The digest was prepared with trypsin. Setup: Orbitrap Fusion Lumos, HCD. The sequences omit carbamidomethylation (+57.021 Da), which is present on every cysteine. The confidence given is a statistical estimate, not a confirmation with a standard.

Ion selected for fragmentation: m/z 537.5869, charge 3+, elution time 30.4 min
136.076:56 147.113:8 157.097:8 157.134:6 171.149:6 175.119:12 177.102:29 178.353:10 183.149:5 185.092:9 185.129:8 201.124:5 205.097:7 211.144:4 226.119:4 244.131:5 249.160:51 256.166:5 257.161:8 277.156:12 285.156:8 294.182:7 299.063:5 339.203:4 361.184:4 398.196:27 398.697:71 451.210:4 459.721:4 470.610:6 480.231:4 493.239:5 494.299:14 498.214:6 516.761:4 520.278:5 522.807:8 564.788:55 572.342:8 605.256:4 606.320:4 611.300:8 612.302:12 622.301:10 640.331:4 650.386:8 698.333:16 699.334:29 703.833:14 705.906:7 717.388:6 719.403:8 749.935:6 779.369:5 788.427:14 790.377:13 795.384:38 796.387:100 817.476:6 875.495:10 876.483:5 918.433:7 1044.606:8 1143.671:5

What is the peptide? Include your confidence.
* GFYDPLQGKEDADR (99%)

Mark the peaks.
imm Y = 136.076; y1+ = 175.119; a2+ = 177.102; b2+ = 205.097; int(PLQ) = 339.203; y3+ = 361.184; y8-NH3++ = 451.210; y8++ = 459.721; y10++ = 564.788; y5+ = 605.256; y11++ = 622.301; y12++ = 703.833; y7+ = 790.377; y8+ = 918.433

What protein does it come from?
Small ribosomal subunit protein bS16cy (RPS16-1, O65686), residues 38 to 51; number of other genes with the same peptide: 1.